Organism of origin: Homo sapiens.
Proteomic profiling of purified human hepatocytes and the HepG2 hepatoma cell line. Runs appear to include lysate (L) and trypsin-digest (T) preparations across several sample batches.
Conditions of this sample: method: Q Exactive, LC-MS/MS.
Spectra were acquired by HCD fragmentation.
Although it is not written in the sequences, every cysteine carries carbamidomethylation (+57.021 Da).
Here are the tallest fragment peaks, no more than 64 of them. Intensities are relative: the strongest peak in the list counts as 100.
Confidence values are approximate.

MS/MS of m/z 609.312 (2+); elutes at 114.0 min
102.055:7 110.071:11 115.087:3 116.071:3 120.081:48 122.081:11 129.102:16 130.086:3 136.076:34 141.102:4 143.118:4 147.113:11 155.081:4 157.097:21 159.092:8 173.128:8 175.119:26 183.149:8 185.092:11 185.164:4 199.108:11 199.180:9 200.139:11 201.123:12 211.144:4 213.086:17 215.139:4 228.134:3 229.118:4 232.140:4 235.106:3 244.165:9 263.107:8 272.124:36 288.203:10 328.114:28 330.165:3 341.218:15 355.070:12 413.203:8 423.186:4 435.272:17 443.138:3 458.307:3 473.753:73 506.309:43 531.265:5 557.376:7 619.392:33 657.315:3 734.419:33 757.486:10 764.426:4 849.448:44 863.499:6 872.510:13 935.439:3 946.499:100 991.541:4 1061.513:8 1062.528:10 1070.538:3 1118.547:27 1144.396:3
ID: VGDPDDLAFLR [almost certain]
Share of listed intensity explained: 66%
Organism: Homo sapiens
Residues the ladder does not order: none
Ion assignments: 946.499: y8, 473.753: y8 2+, 120.081: immonium F, 849.448: y7, 506.309: y4, 272.124: b3, 619.392: y5, 734.419: y6, 328.114: internal DPD, 1118.547: y10, 175.119: y1, 157.097: b2, 435.272: y3, 213.086: internal DP, 129.102: a2, 201.123: internal DL-CO, 185.092: internal DP-CO, 288.203: y2, 531.265: y9 2+, 229.118: internal DL, 443.138: internal DPDD